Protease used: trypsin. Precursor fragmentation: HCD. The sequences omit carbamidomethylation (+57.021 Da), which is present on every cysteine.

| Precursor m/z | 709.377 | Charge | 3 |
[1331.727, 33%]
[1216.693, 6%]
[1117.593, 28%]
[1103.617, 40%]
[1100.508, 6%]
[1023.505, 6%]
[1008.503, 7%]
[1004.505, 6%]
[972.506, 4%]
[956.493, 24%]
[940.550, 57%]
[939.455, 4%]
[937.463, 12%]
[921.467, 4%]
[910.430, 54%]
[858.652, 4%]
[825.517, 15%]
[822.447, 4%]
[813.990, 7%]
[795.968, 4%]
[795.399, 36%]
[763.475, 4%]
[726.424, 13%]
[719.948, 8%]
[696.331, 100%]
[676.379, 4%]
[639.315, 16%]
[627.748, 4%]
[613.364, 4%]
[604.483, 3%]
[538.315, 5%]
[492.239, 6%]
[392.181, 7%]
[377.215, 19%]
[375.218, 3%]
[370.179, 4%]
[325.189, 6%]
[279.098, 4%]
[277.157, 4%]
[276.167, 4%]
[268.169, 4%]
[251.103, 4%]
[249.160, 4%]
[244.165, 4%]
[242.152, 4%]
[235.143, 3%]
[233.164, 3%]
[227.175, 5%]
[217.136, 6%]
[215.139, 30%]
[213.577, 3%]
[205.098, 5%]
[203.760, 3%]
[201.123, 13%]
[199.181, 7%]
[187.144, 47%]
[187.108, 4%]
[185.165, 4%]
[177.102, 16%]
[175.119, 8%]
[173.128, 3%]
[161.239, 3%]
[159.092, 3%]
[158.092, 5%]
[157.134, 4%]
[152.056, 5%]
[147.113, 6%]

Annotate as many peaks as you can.
y1 +R (175.119), y2 +T (276.167), y3 +T (377.215), y4 +D (492.239), y5 +F (639.315), y6 +G (696.331), y7 +V (795.399), y8 +D (910.430), y9 +L (1023.505), y16^2 (956.493), b2 +TL (215.139), b5 +IER (613.364), b7 +LV (825.517), b8 +D (940.550), b9 +Y (1103.617), b10 +L (1216.693), b11 +D (1331.727), y1-17 (158.092), a2 (187.144), int GF-28 (177.102), int LI-28 (199.181), int GF (205.098), int LI (227.175), int YL-28 (249.160), int DY-28 (251.103), int YL (277.157), int DY (279.098), int DYL (392.181)

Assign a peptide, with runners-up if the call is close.
TLIERLVDYLDVGFDTTR, near certain

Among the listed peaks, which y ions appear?
y1, y2, y3, y4, y5, y6, y7, y8, y9 and y16.

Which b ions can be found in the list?
b2, b5, b7, b8, b9, b10 and b11.

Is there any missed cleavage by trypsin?
Number missed: 1, directly after R5.

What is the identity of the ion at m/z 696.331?
The peak at m/z 696.331 is y6: the last 6 residues (GFDTTR), charge 1+.